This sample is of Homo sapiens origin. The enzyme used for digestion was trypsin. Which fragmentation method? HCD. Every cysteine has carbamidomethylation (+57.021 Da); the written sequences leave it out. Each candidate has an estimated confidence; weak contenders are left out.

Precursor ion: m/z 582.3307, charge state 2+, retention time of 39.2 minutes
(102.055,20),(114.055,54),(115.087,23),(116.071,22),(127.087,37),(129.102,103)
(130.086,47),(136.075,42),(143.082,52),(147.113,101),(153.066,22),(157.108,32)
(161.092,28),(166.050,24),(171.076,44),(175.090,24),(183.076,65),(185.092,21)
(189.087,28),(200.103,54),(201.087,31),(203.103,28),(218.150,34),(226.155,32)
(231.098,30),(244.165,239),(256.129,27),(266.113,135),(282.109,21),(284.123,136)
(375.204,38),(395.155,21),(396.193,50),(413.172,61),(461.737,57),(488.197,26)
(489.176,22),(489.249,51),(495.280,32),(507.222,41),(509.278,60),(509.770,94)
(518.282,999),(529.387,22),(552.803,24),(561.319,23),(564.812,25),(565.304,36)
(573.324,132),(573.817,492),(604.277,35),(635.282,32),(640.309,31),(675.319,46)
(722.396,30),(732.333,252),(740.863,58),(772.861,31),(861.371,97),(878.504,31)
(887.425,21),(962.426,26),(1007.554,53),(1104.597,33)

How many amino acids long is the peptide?
The peptide is 9 residues long.

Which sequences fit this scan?
REGYERLLK (firm, 98%)

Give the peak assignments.
102.055 = E immonium, 129.102 = y1-H2O, 130.086 = y1-NH3, 136.075 = Y immonium, 147.113 = y1, 396.193 = b6^2, 495.280 = y8-H2O^2, 509.278 = b8^2, 529.387 = y4, 573.324 = parent-H2O^2, 573.817 = parent-NH3^2, 635.282 = b5, 878.504 = y7, 887.425 = b7-NH3, 1007.554 = y8

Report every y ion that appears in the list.
y1, y4, y7 and y8.

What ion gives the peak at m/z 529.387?
The signal at m/z 529.387 is annotated y4: the last 4 residues (RLLK), charge 1+.

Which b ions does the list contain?
b5, b6 and b8.